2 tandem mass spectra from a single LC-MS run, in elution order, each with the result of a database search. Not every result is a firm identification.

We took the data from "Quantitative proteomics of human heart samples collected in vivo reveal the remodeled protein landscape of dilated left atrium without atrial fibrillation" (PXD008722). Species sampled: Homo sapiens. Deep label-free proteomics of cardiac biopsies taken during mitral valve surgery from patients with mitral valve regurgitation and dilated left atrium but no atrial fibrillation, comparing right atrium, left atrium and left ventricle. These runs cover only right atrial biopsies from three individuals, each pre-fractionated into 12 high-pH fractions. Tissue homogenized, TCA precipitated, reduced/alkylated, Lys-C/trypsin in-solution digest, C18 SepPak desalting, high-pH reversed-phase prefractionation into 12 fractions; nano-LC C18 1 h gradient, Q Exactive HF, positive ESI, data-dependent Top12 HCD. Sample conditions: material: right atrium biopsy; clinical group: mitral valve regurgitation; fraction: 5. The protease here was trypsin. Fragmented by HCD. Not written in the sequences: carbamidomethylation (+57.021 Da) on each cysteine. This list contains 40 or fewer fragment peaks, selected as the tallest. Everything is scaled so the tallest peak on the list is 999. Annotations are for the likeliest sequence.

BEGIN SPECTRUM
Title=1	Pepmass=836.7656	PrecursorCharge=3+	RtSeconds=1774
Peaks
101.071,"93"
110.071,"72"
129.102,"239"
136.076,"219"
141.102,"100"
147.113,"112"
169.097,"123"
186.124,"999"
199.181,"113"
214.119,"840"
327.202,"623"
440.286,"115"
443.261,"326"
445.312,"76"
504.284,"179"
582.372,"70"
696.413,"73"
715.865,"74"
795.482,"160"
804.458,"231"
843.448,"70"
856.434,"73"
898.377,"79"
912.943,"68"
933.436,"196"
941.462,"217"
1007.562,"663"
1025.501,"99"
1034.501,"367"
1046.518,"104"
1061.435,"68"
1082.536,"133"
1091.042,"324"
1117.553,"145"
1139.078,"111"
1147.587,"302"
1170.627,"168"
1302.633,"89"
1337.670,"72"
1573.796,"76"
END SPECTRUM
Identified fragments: y1 +K 147.113, y4 +AKV 445.312, y5 +H 582.372, y6 +N 696.413, y7 +V 795.482, y9 +PD 1007.562, y9²⁺ 504.284, y10 +Y 1170.627, y14 1573.796, y16²⁺ +NH 912.943, y17²⁺ +G 941.462, y18²⁺ +W 1034.501, y19²⁺ +I 1091.042, y20²⁺ +I 1147.587, b2 +NV 214.119, b3 +I 327.202, b4 +I 440.286, b12 1337.670, y1-H2O 129.102, y18-H2O²⁺ 1025.501, y19-NH3²⁺ 1082.536, y20-NH3²⁺ 1139.078, a2 186.124, imm(Q) 101.071, imm(H) 110.071, imm(Y) 136.076
Matches:
#1 NVIIWGNHSSTQYPDVNHAKVK as its M+1 isotope - 99%

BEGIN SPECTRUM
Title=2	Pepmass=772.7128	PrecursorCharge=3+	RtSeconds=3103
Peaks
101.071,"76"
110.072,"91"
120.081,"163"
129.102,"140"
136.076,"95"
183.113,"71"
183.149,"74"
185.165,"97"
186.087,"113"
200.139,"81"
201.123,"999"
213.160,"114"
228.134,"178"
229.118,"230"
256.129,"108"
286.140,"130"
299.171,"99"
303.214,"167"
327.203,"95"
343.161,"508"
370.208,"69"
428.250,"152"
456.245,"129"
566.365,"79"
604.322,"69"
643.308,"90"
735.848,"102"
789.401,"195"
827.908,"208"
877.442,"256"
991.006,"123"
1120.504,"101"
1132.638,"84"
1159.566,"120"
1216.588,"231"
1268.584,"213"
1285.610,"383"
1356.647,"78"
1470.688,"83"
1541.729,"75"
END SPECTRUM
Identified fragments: nothing assigned
Matches: none found